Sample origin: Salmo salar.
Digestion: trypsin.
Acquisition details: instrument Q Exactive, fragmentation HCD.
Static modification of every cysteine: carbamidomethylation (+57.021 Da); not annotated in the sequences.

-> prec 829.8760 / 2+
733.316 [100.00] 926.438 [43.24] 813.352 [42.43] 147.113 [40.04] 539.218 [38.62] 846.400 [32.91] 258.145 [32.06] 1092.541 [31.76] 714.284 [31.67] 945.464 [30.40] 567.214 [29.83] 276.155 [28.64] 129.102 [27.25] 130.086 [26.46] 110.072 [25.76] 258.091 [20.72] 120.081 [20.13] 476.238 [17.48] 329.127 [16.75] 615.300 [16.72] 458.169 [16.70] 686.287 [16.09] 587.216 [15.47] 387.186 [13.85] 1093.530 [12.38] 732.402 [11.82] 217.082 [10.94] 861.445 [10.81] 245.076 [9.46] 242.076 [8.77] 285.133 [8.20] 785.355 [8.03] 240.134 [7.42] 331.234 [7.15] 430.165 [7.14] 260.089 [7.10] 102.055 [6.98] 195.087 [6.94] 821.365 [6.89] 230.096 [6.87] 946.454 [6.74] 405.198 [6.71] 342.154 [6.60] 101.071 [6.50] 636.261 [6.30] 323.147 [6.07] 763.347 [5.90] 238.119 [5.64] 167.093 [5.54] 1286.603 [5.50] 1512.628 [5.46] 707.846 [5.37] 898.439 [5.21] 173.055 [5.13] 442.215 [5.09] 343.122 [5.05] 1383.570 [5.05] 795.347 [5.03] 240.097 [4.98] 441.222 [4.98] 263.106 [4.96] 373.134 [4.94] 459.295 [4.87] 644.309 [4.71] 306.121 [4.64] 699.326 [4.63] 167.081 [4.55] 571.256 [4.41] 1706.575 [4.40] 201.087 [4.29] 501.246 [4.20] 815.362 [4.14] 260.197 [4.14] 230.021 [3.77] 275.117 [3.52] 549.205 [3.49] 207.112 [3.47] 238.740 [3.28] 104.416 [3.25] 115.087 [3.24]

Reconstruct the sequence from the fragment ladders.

The precursor at m/z 829.8760, charge 2+, has a neutral mass of 1657.737 Da.

y ladder from the C-terminus, baseline water + proton = 19.018:
y1 147.113: +128.095 = K
y2 276.155: +129.042 = E
y3 405.198: +129.043 = E
y4 476.238: +71.040 = A
y5 636.261: +160.023 = C(+57.02)
y6 733.316: +97.055 = P
y7 846.400: +113.084 = L/I
y8 945.464: +99.064 = V
y9 1092.541: +147.077 = F
y11 1286.603: +194.062 = a gap (could be G + H, in either order)
From the end of the y ladder to the whole peptide (MH+): 372.14 = a gap consistent with W + W

The b ions, taken from the N-terminus, build up from a proton (1.007):
b2 245.076: +244.069 = a gap (could be D + E, or M(+15.99) + P, in either order)
b3 373.134: +128.058 = Q
b5 567.214: +194.080 = a gap (could be G + H, in either order)
b6 714.284: +147.070 = F
b7 813.352: +99.068 = V
b8 926.438: +113.086 = L/I
b? 1512.628: +586.190 = an open gap
Difference between MH+ less water and the last b ion: 128.11 = K

Sequence with mass gaps: [gap 244.069]Q[gap 194.080]FVLPCAEEK. I and L are not distinguished.

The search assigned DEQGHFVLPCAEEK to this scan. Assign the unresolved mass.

DE weighs 244.070, for the gap of 244.069.
GH weighs 194.080, for the gap of 194.080.
Peptide mass: 1657.741 Da (calculated).

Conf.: almost certain
Fragment assignments: 147.113 = y1+, 276.155 = y2+, 405.198 = y3+, 476.238 = y4+, 636.261 = y5+, 733.316 = y6+, 846.400 = y7+, 945.464 = y8+, 1092.541 = y9+, 615.300 = y10++, 1286.603 = y11+, 707.846 = y12++, 245.076 = b2+, 373.134 = b3+, 567.214 = b5+, 714.284 = b6+, 813.352 = b7+, 926.438 = b8+, 1512.628 = b13+, 129.102 = y1-H2O+, 130.086 = y1-NH3+, 258.145 = y2-H2O+, 387.186 = y3-H2O+, 699.326 = y12-NH3++, 763.347 = y13-H2O++, 549.205 = b5-H2O+, 795.347 = b7-H2O+, 217.082 = a2+, 539.218 = a5+, 686.287 = a6+, 785.355 = a7+, 898.439 = a8+, 821.365 = precursor-NH3++, 167.093 = internal GH-CO, 195.087 = internal GH, 201.087 = internal AE, 230.096 = internal PC-CO, 258.091 = internal PC, 285.133 = internal HF, 323.147 = internal QGH, 329.127 = internal PCA, 342.154 = internal GHF, 441.222 = internal GHFV, 458.169 = internal PCAE, 101.071 = imm. Q, 102.055 = imm. E, 110.072 = imm. H, 120.081 = imm. F